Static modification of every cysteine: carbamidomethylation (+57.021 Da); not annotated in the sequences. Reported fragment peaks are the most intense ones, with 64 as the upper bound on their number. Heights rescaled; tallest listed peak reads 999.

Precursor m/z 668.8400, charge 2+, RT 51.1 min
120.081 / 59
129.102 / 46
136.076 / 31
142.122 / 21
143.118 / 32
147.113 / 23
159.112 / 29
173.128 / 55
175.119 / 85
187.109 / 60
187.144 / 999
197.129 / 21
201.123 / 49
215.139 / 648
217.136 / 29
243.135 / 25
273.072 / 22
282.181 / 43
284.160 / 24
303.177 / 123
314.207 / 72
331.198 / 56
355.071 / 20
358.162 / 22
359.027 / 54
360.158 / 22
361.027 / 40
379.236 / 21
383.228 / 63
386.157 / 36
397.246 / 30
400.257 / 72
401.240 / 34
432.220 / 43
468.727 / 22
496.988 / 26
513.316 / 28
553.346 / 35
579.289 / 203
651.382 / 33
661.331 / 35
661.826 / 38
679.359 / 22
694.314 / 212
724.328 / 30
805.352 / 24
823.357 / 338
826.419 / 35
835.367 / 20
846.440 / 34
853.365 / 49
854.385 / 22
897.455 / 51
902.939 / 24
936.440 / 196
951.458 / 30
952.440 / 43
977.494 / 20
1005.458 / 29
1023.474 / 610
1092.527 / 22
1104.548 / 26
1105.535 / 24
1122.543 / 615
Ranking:
- TIVSLEDFEQR	99%
Mods: none
Chemical formula: C58H93N15O21
Matched intensity: 79%
Protein's organism: Homo sapiens
Interpreted peaks: F immonium = 120.081, int. VS-CO = 159.112, int. SL-CO = 173.128, y1 = 175.119, int. VS = 187.109, a2 = 187.144, b2-H2O = 197.129, int. SL = 201.123, b2 = 215.139, int. LE = 243.135, y2 = 303.177, b3 = 314.207, int. LED = 358.162, b4-H2O = 383.228, b4 = 401.240, y3 = 432.220, y7++ = 468.727, y4 = 579.289, y5 = 694.314, y6-H2O = 805.352, y6 = 823.357, y7 = 936.440, y8-H2O = 1005.458, y8 = 1023.474, y9 = 1122.543

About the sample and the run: The sample material stems from Homo sapiens. Fragmentation type: HCD.